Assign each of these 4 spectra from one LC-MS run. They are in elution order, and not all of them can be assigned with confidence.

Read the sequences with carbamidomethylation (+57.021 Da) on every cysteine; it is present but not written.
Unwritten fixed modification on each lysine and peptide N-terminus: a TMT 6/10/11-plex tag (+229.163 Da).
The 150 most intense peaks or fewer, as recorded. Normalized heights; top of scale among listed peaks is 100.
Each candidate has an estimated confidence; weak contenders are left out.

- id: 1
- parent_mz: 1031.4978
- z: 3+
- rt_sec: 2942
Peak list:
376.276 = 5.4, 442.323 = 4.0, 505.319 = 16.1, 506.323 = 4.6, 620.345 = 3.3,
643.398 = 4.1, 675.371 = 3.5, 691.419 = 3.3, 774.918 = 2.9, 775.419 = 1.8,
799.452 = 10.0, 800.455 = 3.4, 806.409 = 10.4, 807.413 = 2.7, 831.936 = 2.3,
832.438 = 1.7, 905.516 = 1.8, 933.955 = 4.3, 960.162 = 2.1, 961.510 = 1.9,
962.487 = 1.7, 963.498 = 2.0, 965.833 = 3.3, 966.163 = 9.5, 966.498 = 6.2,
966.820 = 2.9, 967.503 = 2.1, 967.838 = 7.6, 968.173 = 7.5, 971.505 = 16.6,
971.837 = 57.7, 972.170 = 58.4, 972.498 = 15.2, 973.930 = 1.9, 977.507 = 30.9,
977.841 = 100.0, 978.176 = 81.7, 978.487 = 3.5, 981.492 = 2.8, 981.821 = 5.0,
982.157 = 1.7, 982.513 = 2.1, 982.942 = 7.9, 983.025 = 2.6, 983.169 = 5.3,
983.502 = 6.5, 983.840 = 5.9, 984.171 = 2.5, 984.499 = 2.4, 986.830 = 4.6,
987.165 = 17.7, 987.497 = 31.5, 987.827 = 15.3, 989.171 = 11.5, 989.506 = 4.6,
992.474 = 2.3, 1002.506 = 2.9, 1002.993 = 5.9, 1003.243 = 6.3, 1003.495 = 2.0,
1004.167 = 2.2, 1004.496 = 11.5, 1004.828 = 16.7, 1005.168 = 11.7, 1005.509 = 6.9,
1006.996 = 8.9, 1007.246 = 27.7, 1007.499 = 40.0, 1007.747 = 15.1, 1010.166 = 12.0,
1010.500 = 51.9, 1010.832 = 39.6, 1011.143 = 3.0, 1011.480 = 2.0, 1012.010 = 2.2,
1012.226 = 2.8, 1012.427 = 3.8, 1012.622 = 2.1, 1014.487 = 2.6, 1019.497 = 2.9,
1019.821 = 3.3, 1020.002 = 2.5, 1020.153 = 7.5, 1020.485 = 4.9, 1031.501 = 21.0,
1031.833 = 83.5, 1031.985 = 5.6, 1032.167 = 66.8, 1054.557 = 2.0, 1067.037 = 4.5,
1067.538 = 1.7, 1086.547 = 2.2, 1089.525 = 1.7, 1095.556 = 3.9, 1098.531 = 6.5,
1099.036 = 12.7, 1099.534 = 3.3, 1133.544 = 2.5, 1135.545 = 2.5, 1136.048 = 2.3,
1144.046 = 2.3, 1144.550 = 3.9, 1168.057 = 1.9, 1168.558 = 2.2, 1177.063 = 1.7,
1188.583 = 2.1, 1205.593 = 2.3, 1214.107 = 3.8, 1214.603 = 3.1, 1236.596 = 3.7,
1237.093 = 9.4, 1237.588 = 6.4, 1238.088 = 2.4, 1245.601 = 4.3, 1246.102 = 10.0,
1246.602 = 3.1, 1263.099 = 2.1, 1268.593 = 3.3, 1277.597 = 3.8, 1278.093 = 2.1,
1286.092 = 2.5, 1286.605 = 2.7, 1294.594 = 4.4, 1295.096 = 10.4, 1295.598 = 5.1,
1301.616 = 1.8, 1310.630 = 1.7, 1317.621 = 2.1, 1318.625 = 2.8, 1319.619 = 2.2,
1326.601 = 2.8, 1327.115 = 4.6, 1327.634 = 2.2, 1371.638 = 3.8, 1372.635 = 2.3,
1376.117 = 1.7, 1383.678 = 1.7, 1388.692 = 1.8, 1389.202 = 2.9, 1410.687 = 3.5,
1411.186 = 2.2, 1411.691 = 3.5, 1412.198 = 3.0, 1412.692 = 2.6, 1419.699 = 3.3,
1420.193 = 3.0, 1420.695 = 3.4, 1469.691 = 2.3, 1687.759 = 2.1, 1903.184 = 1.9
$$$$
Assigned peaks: 376.276 -> y1, 442.323 -> b2, 505.319 -> y2, 506.323 -> y2 iso1, 620.345 -> y3, 643.398 -> b4, 675.371 -> y8(2+), 774.918 -> y10(2+), 775.419 -> y10(2+) iso1, 799.452 -> b6-98, 800.455 -> b6-98 iso1, 806.409 -> y5, 807.413 -> y5 iso1, 831.936 -> y11(2+), 832.438 -> y11(2+) iso1, 962.487 -> y13(2+), 987.497 -> y14-64(2+), 992.474 -> y7, 1010.166 -> prec-64(3+), 1010.500 -> y14-18(2+), 1019.497 -> y14(2+), 1020.002 -> y14(2+) iso1, 1031.501 -> prec(3+), 1089.525 -> y16-18(2+), 1098.531 -> y16(2+), 1099.036 -> y16(2+) iso1, 1099.534 -> y16(2+) iso2, 1144.046 -> b17(2+), 1144.550 -> b17(2+) iso1, 1245.601 -> b20-98(2+), 1246.102 -> b20-98(2+) iso1, 1246.602 -> b20-98(2+) iso2, 1294.594 -> b20(2+), 1295.096 -> b20(2+) iso1, 1295.598 -> b20(2+) iso2
Sequence: IVSNSS(+79.97)GTNNM(+15.99)NAQKGEGEDEK (possible, 55%) / IVSNS(+79.97)SGTNNM(+15.99)NAQKGEGEDEK (unlikely, 35%) / IVSNSSGT(+79.97)NNM(+15.99)NAQKGEGEDEK (unlikely, 10%)
Too few site-determining ions to place the modification firmly.
Protein: Glutamate dehydrogenase, putative (PF3D7_0802000, Q8IAM0)
Measured neutral mass: 3091.472 Da

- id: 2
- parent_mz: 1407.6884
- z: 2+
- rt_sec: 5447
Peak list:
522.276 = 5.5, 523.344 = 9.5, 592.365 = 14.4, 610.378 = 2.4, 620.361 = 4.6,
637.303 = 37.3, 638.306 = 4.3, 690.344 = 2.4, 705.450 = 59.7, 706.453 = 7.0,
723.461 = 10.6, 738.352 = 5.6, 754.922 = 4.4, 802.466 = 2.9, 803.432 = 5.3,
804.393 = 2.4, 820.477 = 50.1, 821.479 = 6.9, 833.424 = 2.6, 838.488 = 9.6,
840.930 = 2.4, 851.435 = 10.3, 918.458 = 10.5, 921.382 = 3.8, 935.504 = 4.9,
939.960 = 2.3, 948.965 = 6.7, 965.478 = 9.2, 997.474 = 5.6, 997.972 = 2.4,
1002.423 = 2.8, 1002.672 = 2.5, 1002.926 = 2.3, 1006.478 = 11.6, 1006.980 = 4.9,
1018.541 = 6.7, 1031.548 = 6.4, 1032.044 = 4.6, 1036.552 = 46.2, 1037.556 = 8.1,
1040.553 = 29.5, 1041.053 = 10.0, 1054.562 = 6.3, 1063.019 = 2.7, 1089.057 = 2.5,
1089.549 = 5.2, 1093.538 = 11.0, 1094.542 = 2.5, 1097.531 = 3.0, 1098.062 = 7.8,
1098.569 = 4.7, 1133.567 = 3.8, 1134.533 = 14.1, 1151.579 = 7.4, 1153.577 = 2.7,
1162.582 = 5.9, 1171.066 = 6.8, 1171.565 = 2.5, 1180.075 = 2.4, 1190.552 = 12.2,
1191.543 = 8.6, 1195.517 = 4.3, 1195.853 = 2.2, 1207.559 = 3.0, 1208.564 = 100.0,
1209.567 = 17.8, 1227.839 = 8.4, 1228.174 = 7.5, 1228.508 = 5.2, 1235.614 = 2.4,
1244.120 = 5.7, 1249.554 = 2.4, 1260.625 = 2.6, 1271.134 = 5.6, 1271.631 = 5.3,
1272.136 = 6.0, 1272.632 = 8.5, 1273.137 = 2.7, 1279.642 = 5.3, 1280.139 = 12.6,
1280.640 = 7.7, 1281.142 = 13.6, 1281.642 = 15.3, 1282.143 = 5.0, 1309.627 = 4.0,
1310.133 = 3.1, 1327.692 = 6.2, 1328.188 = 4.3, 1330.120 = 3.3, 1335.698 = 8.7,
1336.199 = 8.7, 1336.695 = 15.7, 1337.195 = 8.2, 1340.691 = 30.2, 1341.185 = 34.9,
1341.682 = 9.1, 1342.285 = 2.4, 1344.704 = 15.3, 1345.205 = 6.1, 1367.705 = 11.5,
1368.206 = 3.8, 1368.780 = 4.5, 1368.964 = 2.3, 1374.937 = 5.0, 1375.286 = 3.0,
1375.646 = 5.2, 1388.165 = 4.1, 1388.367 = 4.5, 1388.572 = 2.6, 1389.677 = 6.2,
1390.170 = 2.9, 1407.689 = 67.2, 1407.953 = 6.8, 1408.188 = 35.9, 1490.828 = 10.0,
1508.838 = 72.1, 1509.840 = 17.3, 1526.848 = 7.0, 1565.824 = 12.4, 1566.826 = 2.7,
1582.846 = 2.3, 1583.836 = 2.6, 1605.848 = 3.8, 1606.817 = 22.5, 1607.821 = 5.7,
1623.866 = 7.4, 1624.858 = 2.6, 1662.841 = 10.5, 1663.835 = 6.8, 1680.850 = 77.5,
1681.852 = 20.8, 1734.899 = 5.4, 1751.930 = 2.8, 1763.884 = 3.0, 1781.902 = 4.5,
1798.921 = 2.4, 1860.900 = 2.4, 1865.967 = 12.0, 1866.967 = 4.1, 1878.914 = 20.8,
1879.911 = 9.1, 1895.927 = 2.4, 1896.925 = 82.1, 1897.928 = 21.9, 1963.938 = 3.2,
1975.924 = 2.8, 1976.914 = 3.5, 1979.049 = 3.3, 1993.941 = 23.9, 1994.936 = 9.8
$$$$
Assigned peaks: 522.276 -> b2, 523.344 -> y2, 592.365 -> y3-98, 637.303 -> b3, 638.306 -> b3 iso1, 690.344 -> y3, 705.450 -> y4-98, 706.453 -> y4-98 iso1, 738.352 -> b4, 754.922 -> y9-98(2+), 803.432 -> y4, 820.477 -> y5-98, 821.479 -> y5-98 iso1, 833.424 -> b5-18, 840.930 -> b10(2+), 851.435 -> b5, 918.458 -> y5, 935.504 -> y6-98, 939.960 -> b12-18(2+), 948.965 -> b12(2+), 965.478 -> b6, 997.474 -> b13-18(2+), 997.972 -> b13-18(2+) iso1, 1006.478 -> b13(2+), 1006.980 -> b13(2+) iso1, 1036.552 -> y7-98, 1037.556 -> y7-98 iso1, 1040.553 -> y14-98(2+), 1041.053 -> y14-98(2+) iso1, 1063.019 -> b14(2+), 1089.549 -> y14(2+), 1093.538 -> b7, 1094.542 -> b7 iso1, 1097.531 -> b15-98(2+), 1098.062 -> y15-98(2+), 1098.569 -> y15-98(2+) iso1, 1134.533 -> y7, 1151.579 -> y8-98, 1162.582 -> y16-98(2+), 1171.066 -> b16-98(2+), 1171.565 -> b16-98(2+) iso1, 1190.552 -> b8-18, 1208.564 -> b8, 1209.567 -> b8 iso1, 1249.554 -> y8, 1407.689 -> prec(2+), 1408.188 -> prec(2+) iso1, 1508.838 -> y9-98, 1509.840 -> y9-98 iso1, 1565.824 -> b9, 1566.826 -> b9 iso1, 1606.817 -> y9, 1607.821 -> y9 iso1, 1623.866 -> y10-98, 1624.858 -> y10-98 iso1, 1662.841 -> b10-18, 1663.835 -> b10-18 iso1, 1680.850 -> b10, 1681.852 -> b10 iso1, 1751.930 -> y11-98, 1763.884 -> b11-18, 1781.902 -> b11, 1865.967 -> y12-98, 1866.967 -> y12-98 iso1, 1878.914 -> b12-18, 1879.911 -> b12-18 iso1, 1896.925 -> b12, 1897.928 -> b12 iso1, 1963.938 -> y12, 1979.049 -> y13-98, 1993.941 -> b13-18, 1994.936 -> b13-18 iso1
Sequence: YEDTINQDKDTDDIS(+79.97)FK (confident, 99%)
Calculated mass: 2813.3617 Da
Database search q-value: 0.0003
Protein: Protein CINCH (PF3D7_0407800, Q9U0K8)
Measured neutral mass: 2813.362 Da
Order taken from the database: Y1-E2, F16-K17

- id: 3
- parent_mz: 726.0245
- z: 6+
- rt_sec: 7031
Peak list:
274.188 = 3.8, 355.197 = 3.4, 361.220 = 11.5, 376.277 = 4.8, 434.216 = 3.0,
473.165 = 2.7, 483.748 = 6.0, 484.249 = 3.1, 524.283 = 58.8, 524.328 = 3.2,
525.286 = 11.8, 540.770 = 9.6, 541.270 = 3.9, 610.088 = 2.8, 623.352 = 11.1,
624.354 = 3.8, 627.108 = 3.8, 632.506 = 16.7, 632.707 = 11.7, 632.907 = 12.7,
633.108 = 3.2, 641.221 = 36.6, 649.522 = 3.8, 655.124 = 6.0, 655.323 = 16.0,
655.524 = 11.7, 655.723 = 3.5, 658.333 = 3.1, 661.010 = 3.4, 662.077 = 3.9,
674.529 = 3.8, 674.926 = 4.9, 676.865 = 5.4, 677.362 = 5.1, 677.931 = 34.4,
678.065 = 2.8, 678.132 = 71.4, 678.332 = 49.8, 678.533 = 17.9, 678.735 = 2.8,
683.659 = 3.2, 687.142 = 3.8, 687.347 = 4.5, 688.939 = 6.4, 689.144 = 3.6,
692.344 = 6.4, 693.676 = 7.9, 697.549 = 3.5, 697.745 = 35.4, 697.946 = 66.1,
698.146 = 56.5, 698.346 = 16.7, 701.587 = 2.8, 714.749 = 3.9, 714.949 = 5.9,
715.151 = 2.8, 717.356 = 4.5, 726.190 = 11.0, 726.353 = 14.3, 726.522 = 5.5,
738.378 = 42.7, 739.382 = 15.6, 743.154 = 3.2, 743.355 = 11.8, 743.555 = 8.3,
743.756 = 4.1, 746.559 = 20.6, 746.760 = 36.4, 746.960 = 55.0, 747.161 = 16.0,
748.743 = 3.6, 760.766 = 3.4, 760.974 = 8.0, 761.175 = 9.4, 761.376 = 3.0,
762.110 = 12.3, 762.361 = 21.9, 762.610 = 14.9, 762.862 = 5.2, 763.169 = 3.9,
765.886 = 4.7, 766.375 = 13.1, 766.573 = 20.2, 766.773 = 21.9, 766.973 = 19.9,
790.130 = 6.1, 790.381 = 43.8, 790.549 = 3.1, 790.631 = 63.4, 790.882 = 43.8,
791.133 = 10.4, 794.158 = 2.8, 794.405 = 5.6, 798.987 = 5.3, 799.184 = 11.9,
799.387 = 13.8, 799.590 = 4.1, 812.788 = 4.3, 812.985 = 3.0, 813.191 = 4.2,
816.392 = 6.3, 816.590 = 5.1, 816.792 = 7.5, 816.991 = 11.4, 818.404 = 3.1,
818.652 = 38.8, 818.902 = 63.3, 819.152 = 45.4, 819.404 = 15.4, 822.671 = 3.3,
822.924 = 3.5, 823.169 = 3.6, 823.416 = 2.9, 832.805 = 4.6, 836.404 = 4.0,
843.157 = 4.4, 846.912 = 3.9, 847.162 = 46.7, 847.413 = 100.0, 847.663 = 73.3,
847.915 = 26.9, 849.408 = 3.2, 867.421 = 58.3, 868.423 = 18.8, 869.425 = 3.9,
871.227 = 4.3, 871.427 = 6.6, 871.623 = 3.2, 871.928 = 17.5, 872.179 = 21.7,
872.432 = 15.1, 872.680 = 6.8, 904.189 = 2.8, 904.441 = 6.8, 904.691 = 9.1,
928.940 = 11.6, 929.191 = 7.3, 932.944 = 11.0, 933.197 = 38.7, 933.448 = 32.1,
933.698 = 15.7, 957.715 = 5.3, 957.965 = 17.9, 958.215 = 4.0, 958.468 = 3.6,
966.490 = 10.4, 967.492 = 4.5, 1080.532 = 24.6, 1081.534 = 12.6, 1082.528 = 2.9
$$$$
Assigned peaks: 274.188 -> y2, 361.220 -> y3, 434.216 -> y7(2+), 483.748 -> y8(2+), 484.249 -> y8(2+) iso1, 524.283 -> y4, 525.286 -> y4 iso1, 540.770 -> y9(2+), 541.270 -> y9(2+) iso1, 623.352 -> y5, 624.354 -> y5 iso1, 738.378 -> y6, 739.382 -> y6 iso1, 849.408 -> b15(3+), 867.421 -> y7, 868.423 -> y7 iso1, 869.425 -> y7 iso2, 966.490 -> y8, 967.492 -> y8 iso1, 1080.532 -> y9, 1081.534 -> y9 iso1, 1082.528 -> y9 iso2
Sequence: KS(+79.97)DEEDNESVKHENHVNDGNLLNVEDVYSVR (likely, 70%) / KSDEEDNES(+79.97)VKHENHVNDGNLLNVEDVYSVR (unlikely, 20%)
Too few site-determining ions to place the modification firmly.
Protein: Heterochromatin protein 1 (PF3D7_1220900, Q8I5K4)
Measured neutral mass: 4350.103 Da

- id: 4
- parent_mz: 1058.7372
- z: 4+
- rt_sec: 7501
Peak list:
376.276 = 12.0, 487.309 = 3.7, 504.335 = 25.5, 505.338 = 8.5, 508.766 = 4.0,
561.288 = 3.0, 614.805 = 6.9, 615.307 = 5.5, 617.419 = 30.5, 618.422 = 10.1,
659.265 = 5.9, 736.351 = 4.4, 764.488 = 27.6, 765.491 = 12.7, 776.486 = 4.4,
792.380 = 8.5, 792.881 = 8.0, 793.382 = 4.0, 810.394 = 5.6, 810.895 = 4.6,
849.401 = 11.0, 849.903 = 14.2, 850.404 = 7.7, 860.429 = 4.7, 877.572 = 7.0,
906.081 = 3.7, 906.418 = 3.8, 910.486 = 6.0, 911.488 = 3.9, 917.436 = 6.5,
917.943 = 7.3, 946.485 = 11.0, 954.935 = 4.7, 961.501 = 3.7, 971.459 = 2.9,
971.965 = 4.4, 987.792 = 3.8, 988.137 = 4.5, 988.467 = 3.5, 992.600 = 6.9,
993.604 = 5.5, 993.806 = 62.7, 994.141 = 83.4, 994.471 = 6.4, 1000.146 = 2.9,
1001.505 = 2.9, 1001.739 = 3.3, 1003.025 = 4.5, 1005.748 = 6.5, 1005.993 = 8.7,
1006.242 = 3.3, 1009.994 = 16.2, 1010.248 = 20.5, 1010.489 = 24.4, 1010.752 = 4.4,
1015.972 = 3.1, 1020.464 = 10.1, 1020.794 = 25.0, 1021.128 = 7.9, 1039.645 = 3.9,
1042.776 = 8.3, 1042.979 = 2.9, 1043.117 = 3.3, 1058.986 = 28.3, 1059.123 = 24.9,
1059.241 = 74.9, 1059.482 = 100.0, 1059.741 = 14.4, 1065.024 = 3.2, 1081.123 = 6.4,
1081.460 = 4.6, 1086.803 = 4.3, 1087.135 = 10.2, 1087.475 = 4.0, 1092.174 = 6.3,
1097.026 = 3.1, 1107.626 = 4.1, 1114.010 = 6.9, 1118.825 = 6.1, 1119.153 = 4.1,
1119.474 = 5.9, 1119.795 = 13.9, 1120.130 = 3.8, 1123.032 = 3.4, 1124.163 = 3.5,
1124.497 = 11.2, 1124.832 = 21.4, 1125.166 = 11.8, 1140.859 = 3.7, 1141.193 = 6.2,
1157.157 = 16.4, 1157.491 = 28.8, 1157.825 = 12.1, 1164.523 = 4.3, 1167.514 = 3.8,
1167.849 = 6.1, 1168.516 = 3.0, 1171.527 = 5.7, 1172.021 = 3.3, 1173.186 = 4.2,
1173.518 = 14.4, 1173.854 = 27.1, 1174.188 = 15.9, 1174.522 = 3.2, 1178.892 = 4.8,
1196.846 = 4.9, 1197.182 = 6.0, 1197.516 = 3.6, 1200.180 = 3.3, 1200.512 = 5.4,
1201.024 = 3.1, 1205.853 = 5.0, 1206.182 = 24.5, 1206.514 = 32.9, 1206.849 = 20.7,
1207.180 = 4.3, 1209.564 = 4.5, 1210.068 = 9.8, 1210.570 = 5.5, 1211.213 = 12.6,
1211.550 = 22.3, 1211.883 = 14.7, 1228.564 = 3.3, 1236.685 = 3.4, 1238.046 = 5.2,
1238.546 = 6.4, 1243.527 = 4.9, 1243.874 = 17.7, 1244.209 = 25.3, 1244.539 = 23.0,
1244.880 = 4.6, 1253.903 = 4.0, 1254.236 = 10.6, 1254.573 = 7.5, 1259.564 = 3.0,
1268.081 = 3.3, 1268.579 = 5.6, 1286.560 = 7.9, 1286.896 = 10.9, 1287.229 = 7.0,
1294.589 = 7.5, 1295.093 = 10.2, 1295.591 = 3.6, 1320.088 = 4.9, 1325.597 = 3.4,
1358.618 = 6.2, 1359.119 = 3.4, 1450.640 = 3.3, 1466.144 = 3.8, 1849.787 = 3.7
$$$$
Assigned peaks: 376.276 -> y1, 487.309 -> y2-17, 504.335 -> y2, 505.338 -> y2 iso1, 617.419 -> y3, 618.422 -> y3 iso1, 764.488 -> y4, 765.491 -> y4 iso1, 792.380 -> b12(2+), 792.881 -> b12(2+) iso1, 793.382 -> b12(2+) iso2, 849.401 -> b13(2+), 849.903 -> b13(2+) iso1, 850.404 -> b13(2+) iso2, 877.572 -> y5, 910.486 -> b6, 911.488 -> b6 iso1, 971.459 -> b15(2+), 971.965 -> b15(2+) iso1, 992.600 -> y6, 993.604 -> y6 iso1, 1097.026 -> y16-98(2+), 1107.626 -> y7, 1171.527 -> b18-17(2+), 1172.021 -> b18-17(2+) iso1, 1205.853 -> b28(3+), 1259.564 -> y18-17(2+), 1268.081 -> y18(2+), 1268.579 -> y18(2+) iso1
Sequence: DISHIDQSQSNENPFIHS(+79.97)DIQS(+79.97)DQDDLFIQK (probable, 90%)
Calculated mass: 4230.9190 Da
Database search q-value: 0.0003
Protein: ATP-dependent RNA helicase (PF3D7_1418900, C6S3H8)
Measured neutral mass: 4230.920 Da
Order taken from the database: D1-D6, Q7-E12, P14-F15, I16-Q24

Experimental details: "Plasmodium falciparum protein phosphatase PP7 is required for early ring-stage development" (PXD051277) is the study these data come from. Sample origin: Plasmodium falciparum 3D7. Saponin-lysed schizont pellets, urea lysis, LysC/trypsin digestion, TMT10plex labelling and pooling, SMOAC (TiO2 then Fe-NTA) phosphopeptide enrichment, basic reversed-phase fractionation; Orbitrap Eclipse with HCD MS2 or SPS-MS3 acquisition. Sample details: strain: 3D7 DiCre PP7-HA:loxP; material: schizonts (saponin-lysed parasite pellet); medium: RPMI 1640 with Albumax II in human erythrocytes; extract: SMOAC phosphopeptide enrichment, basic reversed-phase fractionation; tmt channels: vehicle (DMSO) vs rapamycin-induced PP7 disruption, 5 each; fraction: fraction 4. The digestion used trypsin. Fragment spectra were generated by CID and measured on Orbitrap Eclipse.